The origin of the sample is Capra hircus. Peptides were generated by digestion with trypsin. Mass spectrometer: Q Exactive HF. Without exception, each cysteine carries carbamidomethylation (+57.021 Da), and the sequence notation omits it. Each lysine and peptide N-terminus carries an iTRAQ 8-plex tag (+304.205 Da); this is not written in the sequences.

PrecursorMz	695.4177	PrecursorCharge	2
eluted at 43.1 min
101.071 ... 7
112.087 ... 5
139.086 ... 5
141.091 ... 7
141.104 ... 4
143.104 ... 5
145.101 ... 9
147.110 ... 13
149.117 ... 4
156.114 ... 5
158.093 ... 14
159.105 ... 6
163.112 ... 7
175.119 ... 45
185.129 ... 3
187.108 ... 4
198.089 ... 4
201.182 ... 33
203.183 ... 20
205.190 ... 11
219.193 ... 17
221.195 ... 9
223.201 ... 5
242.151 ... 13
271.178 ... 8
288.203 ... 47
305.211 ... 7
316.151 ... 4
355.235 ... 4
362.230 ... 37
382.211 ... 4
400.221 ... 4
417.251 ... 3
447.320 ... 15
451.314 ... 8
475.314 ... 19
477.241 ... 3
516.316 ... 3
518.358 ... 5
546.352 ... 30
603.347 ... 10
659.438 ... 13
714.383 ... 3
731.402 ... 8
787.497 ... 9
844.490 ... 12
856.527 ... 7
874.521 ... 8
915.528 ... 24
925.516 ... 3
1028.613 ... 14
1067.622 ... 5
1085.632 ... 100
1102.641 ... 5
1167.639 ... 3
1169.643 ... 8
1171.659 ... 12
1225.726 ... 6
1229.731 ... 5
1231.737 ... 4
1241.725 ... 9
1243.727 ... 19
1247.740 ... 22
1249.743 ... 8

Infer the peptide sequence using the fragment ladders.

A neutral mass of 1388.821 Da follows from the precursor at m/z 695.4177 with charge 2+.

We read the y series from the C-terminus, starting from water plus a proton (19.018):
y1 175.119: +156.101 = R
y2 288.203: +113.084 = L/I
y3 417.251: +129.048 = E
y4 516.316: +99.065 = V
y5 603.347: +87.031 = S
y6 731.402: +128.055 = Q
y7 844.490: +113.088 = L/I
y8 915.528: +71.038 = A
y9 1028.613: +113.085 = L/I
Step from the last y ion to MH+: 361.22 = G with the terminal +304.21

b ions, from the N-terminus, starting at a proton (1.007):
b1 362.230: +361.223 = G with the terminal +304.21
b2 475.314: +113.084 = L/I
b3 546.352: +71.038 = A
b4 659.438: +113.086 = L/I
b5 787.497: +128.059 = Q
b6 874.521: +87.024 = S
b8 1102.641: +228.120 = tentatively D + L/I, or E + V, order unknown
What remains between the final b ion and the whole peptide (MH+, less water)? 269.18 = tentatively L/I + R, order unknown

GLALQSVELR, calculated mass 1388.829 Da, is the peptide that was matched. Telling L from I takes more than these masses.

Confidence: near certain, 99%
Assignments: 101.071 imm. Q | 112.087 imm. R-NH3 | 158.093 y1-NH3 | 175.119 y1 | 185.129 internal LA | 187.108 internal SV | 242.151 internal LQ | 271.178 y2-NH3 | 288.203 y2 | 305.211 intact tag | 316.151 internal SVE | 362.230 b1 | 400.221 y3-NH3 | 417.251 y3 | 447.320 a2 | 475.314 b2 | 516.316 y4 | 518.358 a3 | 546.352 b3 | 603.347 y5 | 659.438 b4 | 714.383 y6-NH3 | 731.402 y6 | 787.497 b5 | 844.490 y7 | 856.527 b6-H2O | 874.521 b6 | 915.528 y8 | 1028.613 y9 | 1085.632 b8-NH3 | 1102.641 b8